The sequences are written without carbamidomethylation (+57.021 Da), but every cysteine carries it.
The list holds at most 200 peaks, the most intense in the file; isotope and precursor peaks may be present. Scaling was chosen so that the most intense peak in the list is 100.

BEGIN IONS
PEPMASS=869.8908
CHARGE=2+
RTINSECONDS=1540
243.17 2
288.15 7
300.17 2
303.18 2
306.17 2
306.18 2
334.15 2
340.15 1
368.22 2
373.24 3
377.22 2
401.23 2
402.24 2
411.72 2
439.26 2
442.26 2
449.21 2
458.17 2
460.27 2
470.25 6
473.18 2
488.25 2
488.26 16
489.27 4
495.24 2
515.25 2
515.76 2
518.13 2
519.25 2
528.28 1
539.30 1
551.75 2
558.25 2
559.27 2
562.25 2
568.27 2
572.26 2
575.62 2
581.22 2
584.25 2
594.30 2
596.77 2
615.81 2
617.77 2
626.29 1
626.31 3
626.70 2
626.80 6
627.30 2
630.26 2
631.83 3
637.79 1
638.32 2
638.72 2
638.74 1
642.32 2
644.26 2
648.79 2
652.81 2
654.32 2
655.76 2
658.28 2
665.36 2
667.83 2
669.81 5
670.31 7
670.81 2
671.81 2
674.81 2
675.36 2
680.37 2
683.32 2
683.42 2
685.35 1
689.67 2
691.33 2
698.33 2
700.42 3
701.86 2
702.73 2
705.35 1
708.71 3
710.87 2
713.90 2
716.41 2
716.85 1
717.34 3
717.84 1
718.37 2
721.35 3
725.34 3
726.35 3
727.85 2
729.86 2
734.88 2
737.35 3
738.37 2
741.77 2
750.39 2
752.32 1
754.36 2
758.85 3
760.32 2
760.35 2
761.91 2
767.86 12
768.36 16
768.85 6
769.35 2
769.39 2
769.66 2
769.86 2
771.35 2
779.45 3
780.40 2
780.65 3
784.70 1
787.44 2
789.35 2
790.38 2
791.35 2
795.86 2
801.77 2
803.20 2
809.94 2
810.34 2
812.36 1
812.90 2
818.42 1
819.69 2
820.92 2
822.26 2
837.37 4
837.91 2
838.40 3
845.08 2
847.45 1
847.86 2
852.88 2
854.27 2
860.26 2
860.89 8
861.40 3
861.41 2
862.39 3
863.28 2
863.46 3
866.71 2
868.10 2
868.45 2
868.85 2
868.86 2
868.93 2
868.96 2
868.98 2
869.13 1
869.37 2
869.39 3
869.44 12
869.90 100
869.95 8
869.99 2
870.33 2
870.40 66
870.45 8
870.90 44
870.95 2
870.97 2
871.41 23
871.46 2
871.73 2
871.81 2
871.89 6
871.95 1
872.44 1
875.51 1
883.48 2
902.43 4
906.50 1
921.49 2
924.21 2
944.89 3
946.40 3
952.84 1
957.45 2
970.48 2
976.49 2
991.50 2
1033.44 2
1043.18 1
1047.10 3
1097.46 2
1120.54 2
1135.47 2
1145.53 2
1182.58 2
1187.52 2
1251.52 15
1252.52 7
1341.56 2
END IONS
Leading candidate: TGEISPGM[Oxidation]IKDCGATW [98%]
Modified residues: oxidation on M8 | Chemical formula: C73H115N19O26S2 | Precursor error: -1.8 ppm | Share of listed intensity explained: 15% | Backbone bonds with an ion: 10 of 15 | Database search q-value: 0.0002 | Stretches of unproven order: T1-E3, P6-G7, K10-D11, C12-G13
What each peak is: 306.17 y2, 377.22 y3, 594.30 y5, 837.37 y7, 1097.46 y9, 1251.52 y11, 669.81 y12^2, 288.15 b3, 401.23 b4, 488.26 b5, 642.32 b7, 789.35 b8, 902.43 b9, 1145.53 b11, 767.86 b15^2, 470.25 b5-H2O, 771.35 b8-H2O, 373.24 a4, 460.27 a5, 860.89 precursor-H2O^2, 489.27 b5 M+1, 1252.52 y11 M+1

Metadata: Source organism: Homo sapiens. Sample details: material: neural retina; clinical group: healthy (no visual impairment). For digestion, chymotrypsin was used. Analysis was carried out on timsTOF Pro 2. MS2 resolution: low (0.5 m/z tolerance).